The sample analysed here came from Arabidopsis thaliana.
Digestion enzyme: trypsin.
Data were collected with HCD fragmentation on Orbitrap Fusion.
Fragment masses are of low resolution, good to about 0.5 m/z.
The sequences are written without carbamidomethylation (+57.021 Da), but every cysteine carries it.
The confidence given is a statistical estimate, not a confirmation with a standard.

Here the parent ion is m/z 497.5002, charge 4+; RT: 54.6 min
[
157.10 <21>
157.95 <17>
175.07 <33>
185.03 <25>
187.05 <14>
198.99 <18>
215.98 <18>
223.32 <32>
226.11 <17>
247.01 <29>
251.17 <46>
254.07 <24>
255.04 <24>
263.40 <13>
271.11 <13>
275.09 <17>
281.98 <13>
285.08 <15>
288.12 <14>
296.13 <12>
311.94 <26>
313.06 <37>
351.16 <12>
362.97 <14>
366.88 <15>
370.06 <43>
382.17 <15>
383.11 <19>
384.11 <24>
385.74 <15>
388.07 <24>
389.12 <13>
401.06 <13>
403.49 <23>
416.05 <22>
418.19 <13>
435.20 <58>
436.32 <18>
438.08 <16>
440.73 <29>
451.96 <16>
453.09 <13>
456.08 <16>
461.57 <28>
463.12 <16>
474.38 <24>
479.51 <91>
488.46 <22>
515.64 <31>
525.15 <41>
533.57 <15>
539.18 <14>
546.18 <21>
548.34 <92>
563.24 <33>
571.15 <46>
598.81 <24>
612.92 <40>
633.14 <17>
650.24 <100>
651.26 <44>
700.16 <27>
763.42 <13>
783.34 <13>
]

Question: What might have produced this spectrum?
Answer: HLHHPPSSSDEISQFLR
Confidence: confident

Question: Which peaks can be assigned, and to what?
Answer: 175.07 (y1), 288.12 (y2), 435.20 (y3), 563.24 (y4), 650.24 (y5), 763.42 (y6), 251.17 (b2), 388.07 (b3), 525.15 (b4), 548.34 (b10²⁺), 612.92 (b11²⁺), 271.11 (y2-NH3), 418.19 (y3-NH3), 546.18 (y4-NH3), 436.32 (y3 13C), 651.26 (y5 13C)